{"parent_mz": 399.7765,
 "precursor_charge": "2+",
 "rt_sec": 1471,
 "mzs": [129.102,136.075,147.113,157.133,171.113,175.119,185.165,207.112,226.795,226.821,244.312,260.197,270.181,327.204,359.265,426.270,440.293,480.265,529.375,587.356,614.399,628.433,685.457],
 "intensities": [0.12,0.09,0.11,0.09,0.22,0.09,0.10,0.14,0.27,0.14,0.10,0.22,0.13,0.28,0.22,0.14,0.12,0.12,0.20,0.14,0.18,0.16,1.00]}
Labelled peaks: y1 at 147.113, y2 at 260.197, y3 at 359.265, y5 at 529.375, y6 at 628.433, y7 at 685.457, b2 at 171.113, b3 at 270.181, b5 at 440.293, y1-18 at 129.102, internal-GVAV at 327.204
First choice: IGVAVVLK 99%
Mods: none
Formula: C38H71N9O9
Monoisotopic mass: 797.5375 Da
Explained intensity: 64%
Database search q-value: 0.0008
Precursor neutral mass: 797.538 Da
Stretches of unproven order: A4-V5

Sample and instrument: The peptides result from digestion with trypsin. The instrument used was Orbitrap Exploris 240.